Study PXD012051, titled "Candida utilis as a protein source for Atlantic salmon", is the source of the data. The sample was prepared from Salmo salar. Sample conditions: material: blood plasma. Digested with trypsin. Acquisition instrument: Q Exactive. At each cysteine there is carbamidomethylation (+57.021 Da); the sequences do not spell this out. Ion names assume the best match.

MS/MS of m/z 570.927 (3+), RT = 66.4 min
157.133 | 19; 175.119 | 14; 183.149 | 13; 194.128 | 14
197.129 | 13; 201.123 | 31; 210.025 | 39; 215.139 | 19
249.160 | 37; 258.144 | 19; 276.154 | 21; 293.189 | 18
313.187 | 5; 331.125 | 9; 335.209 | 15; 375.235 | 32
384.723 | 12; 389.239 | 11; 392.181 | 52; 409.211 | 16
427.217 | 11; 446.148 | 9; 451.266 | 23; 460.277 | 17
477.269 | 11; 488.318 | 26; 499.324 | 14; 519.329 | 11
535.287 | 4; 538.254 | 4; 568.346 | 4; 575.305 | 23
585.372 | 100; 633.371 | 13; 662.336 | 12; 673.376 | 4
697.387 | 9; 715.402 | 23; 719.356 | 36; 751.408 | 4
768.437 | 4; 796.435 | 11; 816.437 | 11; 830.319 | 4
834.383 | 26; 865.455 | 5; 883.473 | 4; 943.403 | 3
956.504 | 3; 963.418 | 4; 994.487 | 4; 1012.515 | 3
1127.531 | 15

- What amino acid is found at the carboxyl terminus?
  Residue: lysine (K).

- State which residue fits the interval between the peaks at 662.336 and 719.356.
  A difference of 57.020 is observed; it matches glycine (G), residue mass 57.021.

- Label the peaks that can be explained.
  y2 +EK at 276.15, y3 +I at 389.24, y4 +A at 460.28, y5 +D at 575.31, y6 +S at 662.34, y7 +G at 719.36, y8 +D at 834.38, y9 +E at 963.42, b3 +LYD at 392.18, y2-H2O at 258.14, a2 at 249.16, internal-GSDA at 331.13

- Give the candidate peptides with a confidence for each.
  LYDIENEDGSDAIEK 99%

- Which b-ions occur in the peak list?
  b3.

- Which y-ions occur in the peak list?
  y2, y3, y4, y5, y6, y7, y8 and y9.

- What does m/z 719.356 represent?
  Ion y7 is the peak at m/z 719.356: the last 7 residues (GSDAIEK), charge 1+.